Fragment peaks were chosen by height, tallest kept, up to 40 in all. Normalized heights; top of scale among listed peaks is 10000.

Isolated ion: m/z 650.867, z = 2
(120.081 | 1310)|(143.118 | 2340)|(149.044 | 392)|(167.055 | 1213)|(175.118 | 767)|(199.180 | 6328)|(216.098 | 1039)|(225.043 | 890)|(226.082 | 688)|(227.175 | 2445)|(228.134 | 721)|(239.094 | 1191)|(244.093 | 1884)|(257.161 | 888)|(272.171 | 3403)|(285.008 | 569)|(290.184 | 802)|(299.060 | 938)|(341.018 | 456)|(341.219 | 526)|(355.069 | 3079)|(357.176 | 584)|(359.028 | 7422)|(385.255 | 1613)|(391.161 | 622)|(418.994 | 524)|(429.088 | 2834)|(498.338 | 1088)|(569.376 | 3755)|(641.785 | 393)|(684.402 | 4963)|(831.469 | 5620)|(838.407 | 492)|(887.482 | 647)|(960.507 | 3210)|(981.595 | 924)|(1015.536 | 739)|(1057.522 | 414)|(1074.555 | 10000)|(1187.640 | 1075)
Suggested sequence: ILNEFDAIIPR
Match probability: 0.99
Calculated monoisotopic mass: 1299.7187 Da; Share of listed intensity explained: 66%; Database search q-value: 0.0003; From protein: Probable alpha-L-glutamate ligase (SAMN05444388_105330, A0A1M5PDZ4); Residues: 217-227; Taxon: Flavobacterium johnsoniae
Ion assignments:
(120.081 | 1310) [Imm-F]|(143.118 | 2340) [?]|(149.044 | 392) [?]|(167.055 | 1213) [?]|(175.118 | 767) [y1]|(199.180 | 6328) [a2]|(216.098 | 1039) [int NE-CO]|(225.043 | 890) [?]|(226.082 | 688) [int NE-H2O]|(227.175 | 2445) [b2]|(228.134 | 721) [int LN]|(239.094 | 1191) [?]|(244.093 | 1884) [int NE]|(257.161 | 888) [?]|(272.171 | 3403) [y2]|(285.008 | 569) [?]|(290.184 | 802) [?]|(299.060 | 938) [?]|(341.018 | 456) [?]|(341.219 | 526) [b3]|(355.069 | 3079) [?]|(357.176 | 584) [int LNE]|(359.028 | 7422) [?]|(385.255 | 1613) [y3]|(391.161 | 622) [int NEF]|(418.994 | 524) [?]|(429.088 | 2834) [?]|(498.338 | 1088) [y4]|(569.376 | 3755) [y5]|(641.785 | 393) [?]|(684.402 | 4963) [y6]|(831.469 | 5620) [y7]|(838.407 | 492) [?]|(887.482 | 647) [?]|(960.507 | 3210) [y8]|(981.595 | 924) [?]|(1015.536 | 739) [?]|(1057.522 | 414) [y9-NH3]|(1074.555 | 10000) [y9]|(1187.640 | 1075) [y10]

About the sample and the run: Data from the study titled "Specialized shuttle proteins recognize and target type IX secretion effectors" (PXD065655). Taxon: Flavobacterium johnsoniae. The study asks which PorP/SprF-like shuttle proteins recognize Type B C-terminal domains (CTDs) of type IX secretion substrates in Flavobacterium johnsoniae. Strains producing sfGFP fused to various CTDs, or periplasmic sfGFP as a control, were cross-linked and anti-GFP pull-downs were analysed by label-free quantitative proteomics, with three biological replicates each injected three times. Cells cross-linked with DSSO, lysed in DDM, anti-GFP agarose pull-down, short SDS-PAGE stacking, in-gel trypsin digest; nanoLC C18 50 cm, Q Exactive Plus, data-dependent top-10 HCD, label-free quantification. Recorded for this sample: strain: CJ1827 (streptomycin-resistant derivative of ATCC 17061); material: cell lysate; medium: Casitone Yeast Extract (CYE); extract: anti-GFP co-immunoprecipitation after DSSO cross-linking. Enzyme used for proteolysis: trypsin. The measurements were made on Q Exactive Plus. Charge deconvolution was applied to those fragments whose charge was readable.